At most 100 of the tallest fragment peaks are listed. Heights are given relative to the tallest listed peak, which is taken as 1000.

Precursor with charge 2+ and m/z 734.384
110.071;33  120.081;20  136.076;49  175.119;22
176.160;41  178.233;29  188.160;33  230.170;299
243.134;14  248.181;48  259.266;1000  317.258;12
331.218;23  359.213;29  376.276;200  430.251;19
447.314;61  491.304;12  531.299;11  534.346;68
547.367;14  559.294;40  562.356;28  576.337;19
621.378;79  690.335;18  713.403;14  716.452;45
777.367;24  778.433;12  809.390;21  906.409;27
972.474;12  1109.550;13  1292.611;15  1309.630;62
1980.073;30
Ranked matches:
  (+229.16)-EAEMSEWK(+229.16)	99%
PTMs: a TMT 6/10/11-plex tag on the N-terminus and a TMT 6/10/11-plex tag on K8 | Chemical formula: C59[13C]8H104N12[15N]2O20S | Calculated mass: 1466.7481 Da | Share of listed intensity explained: 30% | Backbone bonds with an ion: 7 of 7 | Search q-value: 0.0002 | Observed mass: 1466.753 Da | Order not fixed by the main ion series: none
Ion assignments: 230.170: cleaved tag | 331.218: a1 | 359.213: b1 | 376.276: y1 | 430.251: b2 | 531.299: a3 | 559.294: b3 | 562.356: y2 | 690.335: b4 | 777.367: b5 | 778.433: y4 | 906.409: b6 | 1109.550: y7

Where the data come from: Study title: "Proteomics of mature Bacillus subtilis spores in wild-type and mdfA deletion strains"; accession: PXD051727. Sample species: Bacillus subtilis PY79. Sample details: strain: PY79; material: mature spores; extract: high pH reversed-phase peptide fraction; fraction: 2. Cleaved with trypsin. Acquired on Orbitrap Fusion.